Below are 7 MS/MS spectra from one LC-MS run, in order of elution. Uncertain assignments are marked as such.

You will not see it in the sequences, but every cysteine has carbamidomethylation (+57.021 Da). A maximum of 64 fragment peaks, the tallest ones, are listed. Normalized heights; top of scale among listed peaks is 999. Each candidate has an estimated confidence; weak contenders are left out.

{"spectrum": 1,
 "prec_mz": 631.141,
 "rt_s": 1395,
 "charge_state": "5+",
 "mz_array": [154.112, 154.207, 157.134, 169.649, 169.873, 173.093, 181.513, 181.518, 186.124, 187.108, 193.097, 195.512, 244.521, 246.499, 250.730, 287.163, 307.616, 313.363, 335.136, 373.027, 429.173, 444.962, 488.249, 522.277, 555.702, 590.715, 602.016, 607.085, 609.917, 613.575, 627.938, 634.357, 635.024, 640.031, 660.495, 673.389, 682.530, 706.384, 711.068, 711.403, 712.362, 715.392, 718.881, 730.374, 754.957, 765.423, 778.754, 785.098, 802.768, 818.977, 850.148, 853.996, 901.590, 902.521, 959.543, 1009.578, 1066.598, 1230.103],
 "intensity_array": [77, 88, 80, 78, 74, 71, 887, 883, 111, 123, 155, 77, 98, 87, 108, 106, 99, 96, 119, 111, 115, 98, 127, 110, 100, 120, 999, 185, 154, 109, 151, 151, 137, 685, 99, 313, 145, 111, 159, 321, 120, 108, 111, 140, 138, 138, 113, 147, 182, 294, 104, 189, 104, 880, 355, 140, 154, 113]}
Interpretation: VSQSGSLAAGYNVNPAEVIRPLVSPHVHPR (confidence 0.60)
Precursor neutral mass: 3150.669 Da
Matched peaks:
187.108  b2
335.136  internal GYN
602.016  y16 3+
640.031  y17 3+
711.068  y19 3+
711.403  y19 3+ isotope
712.362  b8-H2O
730.374  b8
765.423  y20 3+
853.996  y15 2+
902.521  y16 2+
959.543  y17 2+

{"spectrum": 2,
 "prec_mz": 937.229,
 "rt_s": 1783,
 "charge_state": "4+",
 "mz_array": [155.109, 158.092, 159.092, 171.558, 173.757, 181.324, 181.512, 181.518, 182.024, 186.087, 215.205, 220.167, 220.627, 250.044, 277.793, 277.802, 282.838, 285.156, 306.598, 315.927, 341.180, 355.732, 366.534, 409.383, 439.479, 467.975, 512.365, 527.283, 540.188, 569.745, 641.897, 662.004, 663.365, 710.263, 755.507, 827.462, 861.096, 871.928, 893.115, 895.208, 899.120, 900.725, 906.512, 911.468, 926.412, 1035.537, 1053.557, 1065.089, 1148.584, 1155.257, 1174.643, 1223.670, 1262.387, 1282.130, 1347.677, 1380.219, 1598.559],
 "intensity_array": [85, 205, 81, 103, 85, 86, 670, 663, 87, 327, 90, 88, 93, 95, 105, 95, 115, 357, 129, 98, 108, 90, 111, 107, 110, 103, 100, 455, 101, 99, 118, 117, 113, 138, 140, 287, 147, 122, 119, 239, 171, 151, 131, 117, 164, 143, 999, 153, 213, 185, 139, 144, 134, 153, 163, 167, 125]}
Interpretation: NAVNATAGGVDGGSPMFAPGRVPASLQGLPEPAQAELAK (confidence 0.60)
Precursor neutral mass: 3744.887 Da
Matched peaks:
158.092  a2
186.087  b2
285.156  b3
527.283  y10 2+
827.462  y8
1035.537  y32 3+
1053.557  y10
1065.089  y21 2+
1223.670  y12
1282.130  b28-NH3 2+
1380.219  y28-NH3 2+

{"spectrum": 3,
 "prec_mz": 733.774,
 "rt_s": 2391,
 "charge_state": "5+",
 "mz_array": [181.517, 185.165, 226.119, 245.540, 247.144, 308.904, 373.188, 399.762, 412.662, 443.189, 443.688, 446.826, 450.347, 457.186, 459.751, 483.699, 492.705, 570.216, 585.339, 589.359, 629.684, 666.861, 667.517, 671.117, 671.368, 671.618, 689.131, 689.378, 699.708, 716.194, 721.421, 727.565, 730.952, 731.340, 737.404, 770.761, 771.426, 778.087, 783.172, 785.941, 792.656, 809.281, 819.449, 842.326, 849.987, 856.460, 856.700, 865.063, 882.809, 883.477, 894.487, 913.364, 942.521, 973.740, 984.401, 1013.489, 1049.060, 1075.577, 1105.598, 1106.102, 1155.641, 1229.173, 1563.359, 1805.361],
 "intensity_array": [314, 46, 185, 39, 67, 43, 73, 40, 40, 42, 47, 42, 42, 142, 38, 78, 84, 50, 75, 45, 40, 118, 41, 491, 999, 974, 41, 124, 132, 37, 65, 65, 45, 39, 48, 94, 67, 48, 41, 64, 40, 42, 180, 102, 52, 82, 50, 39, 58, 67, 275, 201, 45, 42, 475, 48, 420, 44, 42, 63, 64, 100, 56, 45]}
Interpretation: SESHESGAGAAPQFVIPDADKEVVRQNILEAMIR (confidence 0.90)
Modifications: none | Intensity explained: 34% | Precursor neutral mass: 3663.834 Da | Order not fixed by the main ion series: S1-E5, S6-G9, P12-Q13, F14-V15, P17-D20, V23-R34
Matched peaks:
373.188  internal PQF
412.662  b9-H2O 2+
457.186  b10 2+
483.699  b11-H2O 2+
492.705  b11 2+
570.216  b5
585.339  internal PQFVI
699.708  y18 3+
721.421  y12 2+
737.404  y19 3+
785.941  y13 2+
819.449  y21 3+
842.326  b9
849.987  y14 2+
894.487  y23 3+
913.364  b10
984.401  b11
1049.060  y18 2+
1105.598  y19 2+
1106.102  y19 2+ isotope

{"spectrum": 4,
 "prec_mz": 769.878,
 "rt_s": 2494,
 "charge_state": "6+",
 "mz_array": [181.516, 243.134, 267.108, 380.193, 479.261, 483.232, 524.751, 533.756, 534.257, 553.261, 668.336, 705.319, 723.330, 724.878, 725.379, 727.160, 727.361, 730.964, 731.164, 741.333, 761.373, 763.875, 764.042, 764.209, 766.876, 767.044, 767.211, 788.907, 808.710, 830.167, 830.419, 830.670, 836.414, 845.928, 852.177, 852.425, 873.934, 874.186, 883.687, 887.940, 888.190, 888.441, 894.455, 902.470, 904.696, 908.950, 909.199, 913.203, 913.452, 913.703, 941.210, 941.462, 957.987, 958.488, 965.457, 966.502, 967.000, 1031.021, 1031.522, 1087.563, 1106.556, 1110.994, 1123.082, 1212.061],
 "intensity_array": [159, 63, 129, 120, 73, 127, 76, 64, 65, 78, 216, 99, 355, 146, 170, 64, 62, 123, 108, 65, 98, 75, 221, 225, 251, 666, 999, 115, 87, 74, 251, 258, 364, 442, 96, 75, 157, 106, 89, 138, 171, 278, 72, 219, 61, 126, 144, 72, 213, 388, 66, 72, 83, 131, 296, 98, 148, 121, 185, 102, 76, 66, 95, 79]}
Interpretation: EHLVEDLETGSSPNEFHAYTIALEQLNQINAEKDQEAFKR (confidence 0.90)
Modifications: none | Intensity explained: 59% | Precursor neutral mass: 4613.224 Da | Order not fixed by the main ion series: E1-H2, E5-D6, G10-S12, P13-I21, N30-R40
Matched peaks:
243.134  internal LE
267.108  b2
380.193  b3
479.261  b4
483.232  b8 2+
524.751  b9-H2O 2+
533.756  b9 2+
534.257  b9 2+ isotope
553.261  b10-H2O 2+
668.336  y11 2+
705.319  b6-H2O
723.330  b6
724.878  y12 2+
725.379  y18 3+
766.876  p-H2O 6+
767.044  p-NH3 6+
767.211  p-NH3 6+ isotope
788.907  y13 2+
836.414  b7
845.928  y14 2+
902.470  y15 2+
957.987  y16-NH3 2+
958.488  y16-NH3 2+ isotope
965.457  b8
966.502  y16 2+
967.000  y16 2+ isotope
1031.021  y17 2+
1031.522  y17 2+ isotope
1087.563  y18 2+
1106.556  y28 3+
1123.082  y19 2+
1212.061  b22-H2O 2+

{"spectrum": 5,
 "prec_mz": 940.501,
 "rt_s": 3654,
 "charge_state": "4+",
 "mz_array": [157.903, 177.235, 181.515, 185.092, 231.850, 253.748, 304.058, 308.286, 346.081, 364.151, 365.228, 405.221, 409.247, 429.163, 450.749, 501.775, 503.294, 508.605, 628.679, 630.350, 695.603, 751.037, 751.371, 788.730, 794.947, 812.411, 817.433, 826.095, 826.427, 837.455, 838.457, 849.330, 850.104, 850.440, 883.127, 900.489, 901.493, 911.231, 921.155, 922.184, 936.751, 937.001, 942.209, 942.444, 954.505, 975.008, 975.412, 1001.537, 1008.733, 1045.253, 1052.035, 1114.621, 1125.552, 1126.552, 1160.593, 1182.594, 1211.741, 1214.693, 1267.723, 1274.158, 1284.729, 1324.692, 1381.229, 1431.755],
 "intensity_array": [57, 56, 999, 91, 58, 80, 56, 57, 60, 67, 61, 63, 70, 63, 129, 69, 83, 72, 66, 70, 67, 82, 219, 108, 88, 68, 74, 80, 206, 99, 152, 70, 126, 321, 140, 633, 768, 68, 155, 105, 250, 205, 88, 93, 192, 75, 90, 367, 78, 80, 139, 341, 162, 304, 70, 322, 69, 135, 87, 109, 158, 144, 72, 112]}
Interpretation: MRLDLSKPVLSAQFSPTDDM[Oxidation]LLAVLTPNSVSQLR (confidence 0.55)
Precursor neutral mass: 3757.975 Da
Matched peaks:
429.163  internal PTDD
450.749  y8 2+
503.294  y4
837.455  b15 2+
900.489  y8
1001.537  y9
1114.621  y10
1160.593  y21 2+
1284.729  y12

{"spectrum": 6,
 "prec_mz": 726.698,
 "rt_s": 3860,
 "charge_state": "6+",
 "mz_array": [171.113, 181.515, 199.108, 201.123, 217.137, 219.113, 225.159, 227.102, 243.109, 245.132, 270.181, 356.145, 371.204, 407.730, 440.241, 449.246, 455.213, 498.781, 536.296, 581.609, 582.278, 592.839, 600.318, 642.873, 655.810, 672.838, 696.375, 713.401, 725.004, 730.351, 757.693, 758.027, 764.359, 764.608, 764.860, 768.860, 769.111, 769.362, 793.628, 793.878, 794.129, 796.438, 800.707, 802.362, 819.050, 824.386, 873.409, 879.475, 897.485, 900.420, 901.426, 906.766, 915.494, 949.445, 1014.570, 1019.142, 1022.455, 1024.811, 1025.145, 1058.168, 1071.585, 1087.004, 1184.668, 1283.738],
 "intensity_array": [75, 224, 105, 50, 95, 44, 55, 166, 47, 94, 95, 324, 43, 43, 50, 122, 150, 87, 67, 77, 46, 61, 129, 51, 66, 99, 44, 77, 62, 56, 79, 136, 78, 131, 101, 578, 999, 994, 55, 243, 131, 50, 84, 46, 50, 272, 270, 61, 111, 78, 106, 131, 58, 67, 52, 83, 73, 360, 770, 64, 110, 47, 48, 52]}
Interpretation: MLINQLTTVGLVPEEVFAEVKEDGPDADGNFHEYLLSHK (confidence 0.99)
Modifications: none | Intensity explained: 43% | Precursor neutral mass: 4354.144 Da | Order not fixed by the main ion series: M1-L2, I3-Q5, P13-E14, E15-V16, V20-K21, E22-D23, P25-A27, G29-L36, S37-K39
Matched peaks:
217.137  a2
245.132  b2
270.181  internal VGL
356.145  internal PEE
371.204  y3
455.213  internal VPEE
581.609  y15 3+
600.318  b5
672.838  y11 2+
696.375  b6-NH3
713.401  b6
730.351  y12 2+
757.693  y20 3+
758.027  y20 3+ isotope
796.438  b7-H2O
800.707  y21 3+
824.386  y22 3+
873.409  y23 3+
897.485  b8-H2O
900.420  y16 2+
915.494  b8
949.445  y25 3+
1014.570  b9
1022.455  y18 2+
1024.811  y27 3+
1025.145  y27 3+ isotope
1071.585  b10
1184.668  b11
1283.738  b12

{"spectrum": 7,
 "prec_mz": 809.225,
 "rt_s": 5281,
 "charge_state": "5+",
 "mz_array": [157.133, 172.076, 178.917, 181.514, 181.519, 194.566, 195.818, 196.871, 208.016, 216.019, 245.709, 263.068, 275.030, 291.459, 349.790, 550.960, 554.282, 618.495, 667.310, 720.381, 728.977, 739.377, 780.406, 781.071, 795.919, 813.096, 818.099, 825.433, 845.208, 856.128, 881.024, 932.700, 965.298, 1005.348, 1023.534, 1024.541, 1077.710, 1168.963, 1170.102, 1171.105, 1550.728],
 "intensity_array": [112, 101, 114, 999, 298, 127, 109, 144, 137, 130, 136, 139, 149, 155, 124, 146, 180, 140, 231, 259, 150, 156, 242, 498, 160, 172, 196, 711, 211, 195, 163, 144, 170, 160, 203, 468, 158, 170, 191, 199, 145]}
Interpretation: TGLMTYPVLMAADILLYQADLVPVGEDQKQHLELTR (confidence 0.60)
Precursor neutral mass: 4041.089 Da
Matched peaks:
667.310  b6
780.406  y20 3+
818.099  y21 3+
825.433  y14 2+
1024.541  y18 2+
1170.102  y20 2+

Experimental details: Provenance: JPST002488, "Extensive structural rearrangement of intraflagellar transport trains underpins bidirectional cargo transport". Sample species: Chlamydomonas reinhardtii. The study determines the structure of retrograde intraflagellar transport trains in Chlamydomonas cilia using cryo-electron tomography and in situ cross-linking mass spectrometry. Cilia from a temperature-sensitive dynein-2 mutant, shifted to the restrictive temperature to enrich retrograde trains, were cross-linked with DSSO during deciliation. Size-exclusion fractions of the digest were analysed by LC-MS in two independent preparations. Proteolysis: trypsin. The instrument used was Orbitrap Eclipse.